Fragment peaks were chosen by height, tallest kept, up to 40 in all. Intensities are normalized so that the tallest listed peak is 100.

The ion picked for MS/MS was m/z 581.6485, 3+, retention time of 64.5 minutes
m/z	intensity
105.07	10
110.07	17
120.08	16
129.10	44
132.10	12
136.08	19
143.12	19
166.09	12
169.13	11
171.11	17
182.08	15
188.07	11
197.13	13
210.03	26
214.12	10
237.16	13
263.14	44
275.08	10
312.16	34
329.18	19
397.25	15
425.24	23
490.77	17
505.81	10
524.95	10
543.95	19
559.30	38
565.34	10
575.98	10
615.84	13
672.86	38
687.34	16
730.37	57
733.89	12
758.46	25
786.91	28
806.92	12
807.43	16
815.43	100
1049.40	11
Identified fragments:
182.08	y1
490.77	y8^2+
559.30	y9^2+
615.84	y10^2+
672.86	y11^2+
730.37	y12^2+
786.91	y13^2+
524.95	y13^3+
815.43	y14^2+
543.95	y14^3+
171.11	b2
806.92	y14-NH3^2+
143.12	a2
575.98	p-NH3^3+
110.07	imm H
136.08	imm Y
Shortlist:
  LGLDNIHRITSQGRY (near certain)
Mods: none
Formula: C75H123N25O23
Intensity explained: 50%
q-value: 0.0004
Observed mass: 1741.924 Da
Order not shown by the fragments: R8-R14

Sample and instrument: Source species: Homo sapiens. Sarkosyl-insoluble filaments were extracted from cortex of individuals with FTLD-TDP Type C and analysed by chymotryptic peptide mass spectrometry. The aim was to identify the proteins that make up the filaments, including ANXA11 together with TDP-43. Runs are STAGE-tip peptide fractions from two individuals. Experimental condition: material: prefrontal cortex, sarkosyl-insoluble filament extract; clinical group: FTLD-TDP type C; extract: sarkosyl-insoluble, chymotrypsin digest; fraction: 3. Proteins were proteolysed with chymotrypsin. Acquisition details: instrument Q Exactive Plus, fragmentation HCD.